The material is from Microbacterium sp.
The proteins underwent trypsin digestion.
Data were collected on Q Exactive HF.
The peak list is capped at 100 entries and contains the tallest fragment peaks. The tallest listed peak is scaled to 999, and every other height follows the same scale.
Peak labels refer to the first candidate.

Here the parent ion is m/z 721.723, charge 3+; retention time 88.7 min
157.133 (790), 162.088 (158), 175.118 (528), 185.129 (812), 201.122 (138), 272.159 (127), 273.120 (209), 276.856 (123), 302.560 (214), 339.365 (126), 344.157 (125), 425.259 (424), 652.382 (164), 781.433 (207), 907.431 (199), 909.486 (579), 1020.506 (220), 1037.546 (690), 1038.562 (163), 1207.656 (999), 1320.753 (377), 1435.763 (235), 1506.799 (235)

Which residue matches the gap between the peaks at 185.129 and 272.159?
Gap of 87.030 observed, consistent with residue mass 87.032 for serine (S).

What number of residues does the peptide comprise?
Residues: 20.

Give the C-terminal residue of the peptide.
The residue is arginine (R).

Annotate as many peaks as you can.
y1 175.118
y3 425.259
y5 652.382
y6 781.433
y7 909.486
y8 1037.546
y10 1207.656
y11 1320.753
y12 1435.763
y13 1506.799
b2 185.129
b3 272.159
y8-17 1020.506
a2 157.133
int(SL) 201.122
int(SGQ) 273.120
int(ASGQ) 344.157

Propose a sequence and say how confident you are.
IASGQSLADLGLQQENLHLR
P(correct): 99%

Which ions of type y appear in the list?
y1, y3, y5, y6, y7, y8, y10, y11, y12 and y13.

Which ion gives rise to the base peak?
You are looking at y10 at m/z 1207.656, which corresponds to the last 10 residues (GLQQENLHLR), charge 1+.

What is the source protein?
Pyruvate carboxylase (MLI01_11040, A0A4Y4B617, Microbacterium maritypicum), residues 319 to 338 (not unique: other genes encoding it, 3).

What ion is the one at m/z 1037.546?
m/z 1037.546 is identified as y8, representing the last 8 residues (QQENLHLR), charge 1+.